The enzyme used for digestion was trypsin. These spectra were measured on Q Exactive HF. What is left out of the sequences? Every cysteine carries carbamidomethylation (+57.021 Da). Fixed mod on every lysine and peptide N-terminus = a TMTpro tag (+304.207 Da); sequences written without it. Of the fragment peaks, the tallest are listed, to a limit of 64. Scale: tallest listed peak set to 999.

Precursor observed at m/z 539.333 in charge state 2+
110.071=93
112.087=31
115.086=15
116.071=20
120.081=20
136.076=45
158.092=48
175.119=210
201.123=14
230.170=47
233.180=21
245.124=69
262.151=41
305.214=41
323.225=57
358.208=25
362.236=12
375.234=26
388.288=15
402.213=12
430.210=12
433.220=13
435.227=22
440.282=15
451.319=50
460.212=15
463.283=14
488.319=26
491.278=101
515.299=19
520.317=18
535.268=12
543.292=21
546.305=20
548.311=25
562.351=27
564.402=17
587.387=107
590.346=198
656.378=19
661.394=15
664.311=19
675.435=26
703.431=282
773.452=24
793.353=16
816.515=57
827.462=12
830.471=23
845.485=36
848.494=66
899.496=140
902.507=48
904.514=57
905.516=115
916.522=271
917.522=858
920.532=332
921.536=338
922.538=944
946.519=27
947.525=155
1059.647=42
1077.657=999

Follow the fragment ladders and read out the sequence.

Neutral mass 1076.651 Da (precursor m/z 539.333, 2+).

We read the y series from the C-terminus, starting from water plus a proton (19.018):
y1 175.119: +156.101 = R
y2 262.151: +87.032 = S
y3 375.234: +113.083 = L/I
y4 488.319: +113.085 = L/I
y5 587.387: +99.068 = V
From the last y ion to the intact peptide (MH+): 490.27 = a gap that fits W, or A + D, or E + G, after taking off the terminal +304.21 (order open)

The b ions, taken from the N-terminus, build up from a proton (1.007):
b1 362.236: +361.229 = G with the terminal +304.21
b2 491.278: +129.042 = E
b3 590.346: +99.068 = V
b4 703.431: +113.085 = L/I
b5 816.515: +113.084 = L/I
Mass difference, last b ion to MH+ minus H2O: 243.13 = a gap that fits R + S (order open)

GEVLISR, calculated mass 1076.651 Da, is the peptide that was matched. The steps do not tell L from I, so the letters chosen there are not shown by the ladders.

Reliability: 90%
Not ruled out: GEVLLSR	5%
Peaks accounted for (top candidate): parent = 1077.66 | b4 = 703.43 | y1 = 175.12 | b3 = 590.35 | y5 = 587.39 | b2 = 491.28 | y2-17 = 245.12 | b5 = 816.52 | y1-17 = 158.09 | intact tag = 305.21 | y2 = 262.15 | imm(R-17) = 112.09 | a3 = 562.35 | y4 = 488.32 | y3 = 375.23 | a4 = 675.44 | y3-17 = 358.21 | a2 = 463.28 | b1 = 362.24